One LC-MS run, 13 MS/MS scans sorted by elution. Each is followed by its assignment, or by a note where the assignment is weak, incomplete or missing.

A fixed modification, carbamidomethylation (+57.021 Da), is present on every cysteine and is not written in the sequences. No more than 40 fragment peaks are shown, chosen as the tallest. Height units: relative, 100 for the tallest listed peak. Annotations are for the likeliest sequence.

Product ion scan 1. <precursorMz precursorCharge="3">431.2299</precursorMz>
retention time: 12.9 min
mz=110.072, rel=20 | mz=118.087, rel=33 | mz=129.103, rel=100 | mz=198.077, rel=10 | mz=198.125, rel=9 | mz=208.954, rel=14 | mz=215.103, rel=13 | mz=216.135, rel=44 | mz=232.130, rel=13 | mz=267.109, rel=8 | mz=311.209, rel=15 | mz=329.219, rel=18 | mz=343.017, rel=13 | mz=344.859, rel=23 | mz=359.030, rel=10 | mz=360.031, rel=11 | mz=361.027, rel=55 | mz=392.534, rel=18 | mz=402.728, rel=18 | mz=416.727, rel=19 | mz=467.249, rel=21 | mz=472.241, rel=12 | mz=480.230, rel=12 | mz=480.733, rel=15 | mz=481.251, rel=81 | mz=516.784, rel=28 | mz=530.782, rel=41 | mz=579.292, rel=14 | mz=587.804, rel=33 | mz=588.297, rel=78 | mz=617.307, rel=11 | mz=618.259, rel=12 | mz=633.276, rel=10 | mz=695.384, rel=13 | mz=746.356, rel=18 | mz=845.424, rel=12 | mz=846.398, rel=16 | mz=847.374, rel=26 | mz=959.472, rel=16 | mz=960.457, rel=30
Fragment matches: immonium H at 110.07, y1 at 118.09, b2-H2O at 198.13, y2-NH3 at 215.10, b2 at 216.14, y2 at 232.13, b3-H2O at 311.21, b3 at 329.22, b7(2+) at 416.73, b8-H2O(2+) at 472.24, b8(2+) at 481.25, b9(2+) at 530.78, y5-H2O at 579.29, b10(2+) at 587.80, b6 at 695.38
Best match: SKLTQHHEVNV
Posterior probability: 99%
PTMs: none | Theoretical neutral mass: 1290.6680 Da

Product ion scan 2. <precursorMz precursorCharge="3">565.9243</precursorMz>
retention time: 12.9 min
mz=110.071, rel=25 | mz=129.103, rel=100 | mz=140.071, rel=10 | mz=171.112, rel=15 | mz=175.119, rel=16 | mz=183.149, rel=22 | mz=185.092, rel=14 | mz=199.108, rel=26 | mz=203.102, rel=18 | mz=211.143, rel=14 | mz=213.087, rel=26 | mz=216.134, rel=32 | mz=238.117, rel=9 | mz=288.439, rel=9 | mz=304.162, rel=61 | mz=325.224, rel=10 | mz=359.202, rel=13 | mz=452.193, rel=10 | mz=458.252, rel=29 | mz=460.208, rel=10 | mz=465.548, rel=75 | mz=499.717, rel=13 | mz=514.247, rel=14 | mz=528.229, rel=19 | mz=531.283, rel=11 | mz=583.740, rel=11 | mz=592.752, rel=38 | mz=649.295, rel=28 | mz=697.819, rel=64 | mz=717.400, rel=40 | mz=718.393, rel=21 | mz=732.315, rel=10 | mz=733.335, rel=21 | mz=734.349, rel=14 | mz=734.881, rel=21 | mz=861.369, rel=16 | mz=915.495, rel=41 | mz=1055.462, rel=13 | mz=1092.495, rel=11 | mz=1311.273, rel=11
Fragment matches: immonium H at 110.07, y1 at 175.12, int(PL-CO) at 183.15, a2 at 203.10, int(PL) at 211.14, b2-H2O at 213.09, y2 at 304.16, int(GHQ(+0.98)Q) at 452.19, y12(3+) at 465.55, y8(2+) at 499.72, y9(2+) at 528.23, y10-H2O(2+) at 583.74, y10(2+) at 592.75, y11(2+) at 649.30, y12(2+) at 697.82, y13(2+) at 733.34, y7 at 861.37, y9 at 1055.46, b10 at 1092.50
Best match: ETAPLEGHQ(+0.98)QQGDER
Posterior probability: 85%
Not ruled out: ETAPLEGHQQ(+0.98)QGDER (confidence 10%)
Same sequence; the site is what is uncertain.
PTMs: deamidation on Q9 | Theoretical neutral mass: 1694.7496 Da

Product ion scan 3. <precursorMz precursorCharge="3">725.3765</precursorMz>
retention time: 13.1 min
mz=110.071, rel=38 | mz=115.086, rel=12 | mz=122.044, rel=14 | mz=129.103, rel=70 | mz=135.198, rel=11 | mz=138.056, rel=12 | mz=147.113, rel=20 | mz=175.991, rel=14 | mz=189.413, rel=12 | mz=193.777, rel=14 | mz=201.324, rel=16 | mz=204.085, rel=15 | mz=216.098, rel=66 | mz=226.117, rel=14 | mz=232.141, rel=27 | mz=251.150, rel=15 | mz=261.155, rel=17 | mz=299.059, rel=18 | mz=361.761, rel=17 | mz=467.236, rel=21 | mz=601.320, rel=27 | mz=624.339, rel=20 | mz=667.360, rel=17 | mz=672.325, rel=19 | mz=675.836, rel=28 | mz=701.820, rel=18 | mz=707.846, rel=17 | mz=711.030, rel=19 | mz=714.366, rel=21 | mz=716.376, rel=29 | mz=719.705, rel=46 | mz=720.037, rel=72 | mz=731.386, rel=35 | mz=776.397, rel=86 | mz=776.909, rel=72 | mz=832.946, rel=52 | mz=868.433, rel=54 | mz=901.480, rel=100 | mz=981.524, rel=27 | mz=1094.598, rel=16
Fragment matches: immonium H at 110.07, int(SQ) at 216.10, y2 at 232.14, int(HL) at 251.15, y16(3+) at 601.32, y11-NH3(2+) at 667.36, y6-NH3 at 714.37, prec-NH3(3+) at 719.71, prec-NH3(3+) 13C at 720.04, y6 at 731.39, y14(2+) at 776.40, y15(2+) at 832.95, y7 at 868.43, y16(2+) at 901.48, y8 at 981.52, y9 at 1094.60
Best match: SQ(+0.98)RHLGGSQQLLHNKQEGR
Posterior probability: 80%
Not ruled out: SQRHLGGSQ(+0.98)QLLHNKQEGR (confidence 5%)

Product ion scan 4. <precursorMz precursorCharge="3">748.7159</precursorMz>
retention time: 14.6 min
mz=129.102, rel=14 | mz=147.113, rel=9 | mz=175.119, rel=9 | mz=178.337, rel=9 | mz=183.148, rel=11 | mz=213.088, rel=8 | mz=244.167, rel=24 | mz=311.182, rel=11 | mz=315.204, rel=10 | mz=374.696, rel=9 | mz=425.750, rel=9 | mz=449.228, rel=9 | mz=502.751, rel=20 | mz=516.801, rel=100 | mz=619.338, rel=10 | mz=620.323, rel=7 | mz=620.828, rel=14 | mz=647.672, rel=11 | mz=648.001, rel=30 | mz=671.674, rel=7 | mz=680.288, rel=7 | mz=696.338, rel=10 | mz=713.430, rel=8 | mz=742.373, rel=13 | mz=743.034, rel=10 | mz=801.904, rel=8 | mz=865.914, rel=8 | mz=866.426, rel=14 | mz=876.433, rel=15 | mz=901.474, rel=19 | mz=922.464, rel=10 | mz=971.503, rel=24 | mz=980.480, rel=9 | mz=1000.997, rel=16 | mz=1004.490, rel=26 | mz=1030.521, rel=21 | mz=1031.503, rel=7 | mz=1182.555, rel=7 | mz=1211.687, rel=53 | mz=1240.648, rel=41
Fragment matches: y1-H2O at 129.10, y1 at 147.11, y2 at 244.17, b3 at 311.18, b7(2+) at 374.70, b9(2+) at 502.75, b6 at 620.32, y11(2+) at 620.83, b14-H2O(2+) at 742.37, prec-NH3(3+) at 743.03, b8 at 876.43, y8 at 901.47, b18(2+) at 1001.00, b9 at 1004.49, y9 at 1030.52, y11 at 1240.65
Best match: GPRPPN(+0.98)QQQPIEGTDRVEPK
Posterior probability: 45%
Not ruled out: GPRPPNQ(+0.98)QQPIEGTDRVEPK (confidence 30%); GPRPPNQQ(+0.98)QPIEGTDRVEPK (confidence 15%)
Same sequence; the site is what is uncertain.

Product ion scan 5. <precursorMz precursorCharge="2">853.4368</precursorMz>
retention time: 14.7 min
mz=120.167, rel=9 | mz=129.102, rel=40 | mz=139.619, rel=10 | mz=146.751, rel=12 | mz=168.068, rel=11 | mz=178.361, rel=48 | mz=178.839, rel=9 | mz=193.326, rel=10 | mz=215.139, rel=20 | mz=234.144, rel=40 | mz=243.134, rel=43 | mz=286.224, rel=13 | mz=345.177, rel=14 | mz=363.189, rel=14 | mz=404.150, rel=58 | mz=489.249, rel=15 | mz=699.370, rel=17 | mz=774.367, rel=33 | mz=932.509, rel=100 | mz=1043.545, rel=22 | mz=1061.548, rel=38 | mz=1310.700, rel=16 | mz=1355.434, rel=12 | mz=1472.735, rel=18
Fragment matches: y1-H2O at 129.10, a2 at 215.14, y2 at 234.14, b2 at 243.13, y3-H2O at 345.18, y3 at 363.19, y9 at 932.51, y10-H2O at 1043.55, y10 at 1061.55
Best match: LECLKEPGKTSVESK via the M+1 peak
Posterior probability: 85%
PTMs: only the fixed ones | Theoretical neutral mass: 1703.8764 Da

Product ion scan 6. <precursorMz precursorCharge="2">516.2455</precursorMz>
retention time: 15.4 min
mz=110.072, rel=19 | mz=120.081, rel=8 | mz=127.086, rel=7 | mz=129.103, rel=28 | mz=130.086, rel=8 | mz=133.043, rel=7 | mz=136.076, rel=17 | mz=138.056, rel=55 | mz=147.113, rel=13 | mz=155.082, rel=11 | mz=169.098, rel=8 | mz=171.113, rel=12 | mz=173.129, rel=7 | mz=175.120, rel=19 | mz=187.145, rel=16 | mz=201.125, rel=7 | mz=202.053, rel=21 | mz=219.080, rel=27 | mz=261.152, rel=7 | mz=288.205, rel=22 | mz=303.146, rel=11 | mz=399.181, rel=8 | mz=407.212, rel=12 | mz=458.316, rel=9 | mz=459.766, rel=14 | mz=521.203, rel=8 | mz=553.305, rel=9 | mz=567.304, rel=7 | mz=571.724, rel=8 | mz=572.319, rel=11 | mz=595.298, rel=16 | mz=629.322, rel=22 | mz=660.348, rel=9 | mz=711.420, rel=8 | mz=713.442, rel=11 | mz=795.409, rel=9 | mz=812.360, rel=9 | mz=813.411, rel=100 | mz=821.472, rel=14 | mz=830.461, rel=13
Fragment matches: b2-CH4SO at 155.08, y1 at 175.12, b2 at 219.08, y2 at 288.21, y7(2+) at 407.21, y5 at 629.32, y7-H2O at 795.41, y7 at 813.41
Best match: AM(+15.99)PSPEDLR
Posterior probability: 98%
PTMs: oxidation on M2 | Theoretical neutral mass: 1030.4753 Da

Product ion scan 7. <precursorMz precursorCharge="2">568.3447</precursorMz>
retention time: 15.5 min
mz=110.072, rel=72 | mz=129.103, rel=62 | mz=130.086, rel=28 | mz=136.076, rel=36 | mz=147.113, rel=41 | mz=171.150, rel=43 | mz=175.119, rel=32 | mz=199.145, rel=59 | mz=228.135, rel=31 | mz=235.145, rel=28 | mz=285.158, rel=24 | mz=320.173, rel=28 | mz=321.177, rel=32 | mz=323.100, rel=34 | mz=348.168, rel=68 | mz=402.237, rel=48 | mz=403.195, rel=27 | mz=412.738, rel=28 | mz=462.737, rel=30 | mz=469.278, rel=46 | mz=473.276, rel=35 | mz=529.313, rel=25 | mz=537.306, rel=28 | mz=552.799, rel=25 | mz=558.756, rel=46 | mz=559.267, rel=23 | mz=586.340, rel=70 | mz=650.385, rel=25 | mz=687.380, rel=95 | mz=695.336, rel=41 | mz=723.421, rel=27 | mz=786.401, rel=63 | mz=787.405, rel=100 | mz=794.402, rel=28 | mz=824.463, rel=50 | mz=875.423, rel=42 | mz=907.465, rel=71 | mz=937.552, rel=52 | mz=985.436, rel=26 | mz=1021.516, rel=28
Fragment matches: immonium H at 110.07, y1-H2O at 129.10, y1-NH3 at 130.09, y1 at 147.11, a2 at 171.15, b2 at 199.15, y5-H2O(2+) at 228.14, y4 at 402.24, y8(2+) at 412.74, y9(2+) at 469.28, y5 at 473.28, y7 at 723.42, y8 at 824.46, y9 at 937.55
Best match: VVITHLAPGTK
Posterior probability: 99%
PTMs: none | Theoretical neutral mass: 1134.6761 Da

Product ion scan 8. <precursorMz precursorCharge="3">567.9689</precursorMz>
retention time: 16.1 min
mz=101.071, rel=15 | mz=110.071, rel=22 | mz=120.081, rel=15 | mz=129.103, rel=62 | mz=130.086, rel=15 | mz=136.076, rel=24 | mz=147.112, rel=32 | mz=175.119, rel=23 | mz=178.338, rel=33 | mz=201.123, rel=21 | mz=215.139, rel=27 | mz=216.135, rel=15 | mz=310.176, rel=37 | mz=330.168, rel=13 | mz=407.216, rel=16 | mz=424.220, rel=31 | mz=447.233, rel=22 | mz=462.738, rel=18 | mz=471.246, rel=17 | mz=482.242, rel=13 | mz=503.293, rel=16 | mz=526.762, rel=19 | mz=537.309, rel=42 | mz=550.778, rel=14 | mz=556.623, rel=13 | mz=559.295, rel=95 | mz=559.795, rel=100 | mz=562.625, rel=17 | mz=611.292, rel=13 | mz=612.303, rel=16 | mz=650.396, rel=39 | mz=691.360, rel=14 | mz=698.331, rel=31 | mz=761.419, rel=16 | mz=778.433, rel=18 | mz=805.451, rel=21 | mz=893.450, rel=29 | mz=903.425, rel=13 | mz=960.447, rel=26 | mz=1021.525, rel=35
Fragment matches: immonium Q at 101.07, immonium H at 110.07, y1-H2O at 129.10, y1-NH3 at 130.09, immonium Y at 136.08, y1 at 147.11, b2 at 216.14, y2 at 310.18, y3 at 424.22, b9(2+) at 462.74, b4 at 482.24, b10(2+) at 526.76, y4 at 537.31, y5 at 650.40, b7-H2O at 691.36, y6-NH3 at 761.42, y6 at 778.43
Best match: SKQ(+0.98)HLGGSQQLLNYK
Posterior probability: 90%
Not ruled out: SKQHLGGSQ(+0.98)QLLNYK (confidence 5%)
Same sequence; the site is what is uncertain.
PTMs: deamidation on Q3 | Theoretical neutral mass: 1700.8846 Da

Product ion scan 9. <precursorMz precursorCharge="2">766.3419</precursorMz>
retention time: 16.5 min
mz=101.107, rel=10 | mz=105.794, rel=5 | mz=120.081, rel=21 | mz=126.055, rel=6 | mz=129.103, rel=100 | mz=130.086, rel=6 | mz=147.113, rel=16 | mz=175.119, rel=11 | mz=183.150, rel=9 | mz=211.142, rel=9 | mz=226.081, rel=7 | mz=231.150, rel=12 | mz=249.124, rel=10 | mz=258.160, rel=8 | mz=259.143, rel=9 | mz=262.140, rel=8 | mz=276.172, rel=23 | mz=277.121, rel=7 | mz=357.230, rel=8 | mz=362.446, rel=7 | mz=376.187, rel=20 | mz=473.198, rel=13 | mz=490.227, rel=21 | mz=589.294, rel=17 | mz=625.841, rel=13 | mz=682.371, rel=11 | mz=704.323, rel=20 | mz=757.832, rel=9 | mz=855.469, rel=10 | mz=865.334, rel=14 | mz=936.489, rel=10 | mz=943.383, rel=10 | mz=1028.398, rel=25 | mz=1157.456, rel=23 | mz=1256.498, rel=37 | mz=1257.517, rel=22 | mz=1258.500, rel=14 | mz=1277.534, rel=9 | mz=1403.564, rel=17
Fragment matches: none made
Best match: unknown

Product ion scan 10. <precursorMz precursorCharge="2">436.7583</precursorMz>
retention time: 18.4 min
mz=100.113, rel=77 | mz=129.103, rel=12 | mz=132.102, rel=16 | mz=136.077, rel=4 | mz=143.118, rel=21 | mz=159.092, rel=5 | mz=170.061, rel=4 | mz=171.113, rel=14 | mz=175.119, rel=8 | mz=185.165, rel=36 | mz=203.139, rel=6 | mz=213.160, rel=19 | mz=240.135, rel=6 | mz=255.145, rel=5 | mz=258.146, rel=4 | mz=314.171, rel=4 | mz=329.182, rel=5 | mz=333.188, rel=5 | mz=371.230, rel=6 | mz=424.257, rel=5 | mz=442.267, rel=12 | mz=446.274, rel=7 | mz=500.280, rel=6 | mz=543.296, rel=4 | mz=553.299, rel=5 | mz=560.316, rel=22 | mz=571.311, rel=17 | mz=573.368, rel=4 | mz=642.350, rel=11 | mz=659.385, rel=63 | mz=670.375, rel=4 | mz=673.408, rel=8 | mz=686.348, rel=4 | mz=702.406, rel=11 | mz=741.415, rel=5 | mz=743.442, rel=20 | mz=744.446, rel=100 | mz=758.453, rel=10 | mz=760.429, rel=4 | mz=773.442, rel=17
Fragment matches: y1 at 132.10, a2 at 143.12, b2 at 171.11, y2 at 203.14, y3-H2O at 314.17, y5 at 573.37, b6 at 670.38, y6 at 702.41, b7 at 741.42, y7 at 773.44
Best match: VAEKLEAL
Posterior probability: 99%
PTMs: none | Theoretical neutral mass: 871.5015 Da

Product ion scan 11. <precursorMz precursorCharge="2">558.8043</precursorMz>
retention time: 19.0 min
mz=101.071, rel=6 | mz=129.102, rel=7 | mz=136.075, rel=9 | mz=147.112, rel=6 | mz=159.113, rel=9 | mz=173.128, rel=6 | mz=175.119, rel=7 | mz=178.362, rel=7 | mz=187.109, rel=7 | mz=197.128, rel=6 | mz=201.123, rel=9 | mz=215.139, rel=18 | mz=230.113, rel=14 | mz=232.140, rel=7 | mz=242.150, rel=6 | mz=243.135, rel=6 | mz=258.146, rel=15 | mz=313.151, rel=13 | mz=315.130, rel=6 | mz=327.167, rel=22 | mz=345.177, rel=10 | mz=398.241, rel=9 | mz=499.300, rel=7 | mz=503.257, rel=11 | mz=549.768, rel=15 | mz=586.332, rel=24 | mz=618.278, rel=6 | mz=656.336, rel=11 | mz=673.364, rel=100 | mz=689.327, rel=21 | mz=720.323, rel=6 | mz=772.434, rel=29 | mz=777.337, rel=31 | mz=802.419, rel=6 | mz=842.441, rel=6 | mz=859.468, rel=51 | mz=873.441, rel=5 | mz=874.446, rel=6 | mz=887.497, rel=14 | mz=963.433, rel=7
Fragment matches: int(SV-CO) at 159.11, int(LS-CO) at 173.13, int(SV) at 187.11, int(LS) at 201.12, y2 at 230.11, b3 at 258.15, b4-H2O at 327.17, b4 at 345.18, y4 at 499.30, y5 at 586.33, y6-NH3 at 656.34, y6 at 673.36, y7 at 772.43, y8-NH3 at 842.44, y8 at 859.47, b9 at 887.50
Best match: SGLSVSSLRPN
Posterior probability: 99%
PTMs: none | Theoretical neutral mass: 1115.5935 Da

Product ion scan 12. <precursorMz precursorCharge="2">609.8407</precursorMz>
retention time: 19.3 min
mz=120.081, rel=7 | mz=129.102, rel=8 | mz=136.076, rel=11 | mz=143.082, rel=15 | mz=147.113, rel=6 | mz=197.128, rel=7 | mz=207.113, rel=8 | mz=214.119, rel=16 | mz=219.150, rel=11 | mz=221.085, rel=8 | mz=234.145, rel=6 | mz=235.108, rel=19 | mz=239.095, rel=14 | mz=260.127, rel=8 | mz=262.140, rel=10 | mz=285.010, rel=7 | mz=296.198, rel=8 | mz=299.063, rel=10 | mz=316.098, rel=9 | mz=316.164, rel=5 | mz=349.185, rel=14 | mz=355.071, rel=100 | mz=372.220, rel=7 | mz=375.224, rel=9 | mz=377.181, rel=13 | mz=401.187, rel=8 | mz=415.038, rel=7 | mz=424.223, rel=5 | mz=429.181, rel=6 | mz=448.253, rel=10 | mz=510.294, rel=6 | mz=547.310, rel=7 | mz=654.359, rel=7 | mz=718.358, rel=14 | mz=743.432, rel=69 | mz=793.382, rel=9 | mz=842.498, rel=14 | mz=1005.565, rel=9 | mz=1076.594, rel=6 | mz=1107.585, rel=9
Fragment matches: y1-H2O at 129.10, immonium Y at 136.08, b2 at 143.08, y1 at 147.11, b3 at 214.12, y2 at 234.15, int(VPV) at 296.20, a4 at 349.19, y7(2+) at 372.22, b4 at 377.18, int(PVVVD) at 510.29, y5 at 547.31, b7-H2O at 654.36, y7 at 743.43, y8 at 842.50, y9 at 1005.57, y10 at 1076.59
Best match: AAAYVPVVVDSK
Posterior probability: 99%
PTMs: none | Theoretical neutral mass: 1217.6656 Da

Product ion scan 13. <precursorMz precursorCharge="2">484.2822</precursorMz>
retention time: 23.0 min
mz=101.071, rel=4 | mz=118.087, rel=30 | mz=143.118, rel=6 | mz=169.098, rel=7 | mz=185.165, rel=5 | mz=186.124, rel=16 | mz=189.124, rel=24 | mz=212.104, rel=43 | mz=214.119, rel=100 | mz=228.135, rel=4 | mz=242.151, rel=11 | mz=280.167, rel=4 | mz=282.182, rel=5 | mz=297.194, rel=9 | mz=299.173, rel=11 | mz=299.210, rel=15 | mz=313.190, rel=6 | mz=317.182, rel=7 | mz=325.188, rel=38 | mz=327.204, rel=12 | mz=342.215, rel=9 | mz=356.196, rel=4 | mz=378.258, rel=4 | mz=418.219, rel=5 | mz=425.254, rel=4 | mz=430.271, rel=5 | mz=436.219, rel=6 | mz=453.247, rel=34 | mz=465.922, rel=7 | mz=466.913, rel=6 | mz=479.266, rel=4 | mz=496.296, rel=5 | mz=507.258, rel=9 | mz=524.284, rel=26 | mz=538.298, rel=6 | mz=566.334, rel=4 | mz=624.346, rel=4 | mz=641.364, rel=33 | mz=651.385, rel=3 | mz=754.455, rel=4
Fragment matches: none made
Best match: unknown

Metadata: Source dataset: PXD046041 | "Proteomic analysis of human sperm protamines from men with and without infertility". Organism of origin: Homo sapiens. Protein digestion was performed with trypsin. Mass spectrometer: Orbitrap Fusion Lumos.